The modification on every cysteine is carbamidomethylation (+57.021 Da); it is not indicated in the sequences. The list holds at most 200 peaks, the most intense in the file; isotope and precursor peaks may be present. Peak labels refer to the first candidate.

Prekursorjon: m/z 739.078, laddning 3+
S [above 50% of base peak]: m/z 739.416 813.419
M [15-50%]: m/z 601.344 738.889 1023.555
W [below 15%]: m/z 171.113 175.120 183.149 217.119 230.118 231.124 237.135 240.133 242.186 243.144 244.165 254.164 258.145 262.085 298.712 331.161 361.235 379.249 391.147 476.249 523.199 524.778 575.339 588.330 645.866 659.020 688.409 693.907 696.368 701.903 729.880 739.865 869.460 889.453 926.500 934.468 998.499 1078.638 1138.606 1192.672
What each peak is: 175.12 y1, 601.34 y5, 813.42 y7, 926.50 y8, 1023.56 y9, 869.46 y15^2+, 242.19 b2, 379.25 b3, 1078.64 b9, 1192.67 b10, 701.90 b12^2+, 361.24 b3-H2O, 588.33 b10-NH3^2+, 237.14 internal HV, 240.13 internal EK-H2O, 243.14 internal KN, 258.15 internal EK
Suggested sequence: LKHVETLEKNPLPDAQNIR
Conf.: almost certain
Lower-ranked matches: nothing close
Modified residues: none | Monoisotopic mass: 2214.2121 Da | Explained intensity: 56% | Bonds covered: 9 of 18 | Protein: Thypedin (NEMVEDRAFT_v1g238389, A7RHW3) | Location: 97-115 | Organism: Nematostella vectensis | Neutral mass: 2214.212 Da

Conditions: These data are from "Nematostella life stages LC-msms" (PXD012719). Sample species: Nematostella vectensis. Digested with trypsin. For these measurements the instrument was Q Exactive. Peaks come from MaxQuant's processed lists, in which most multiply charged fragments are given as 1+.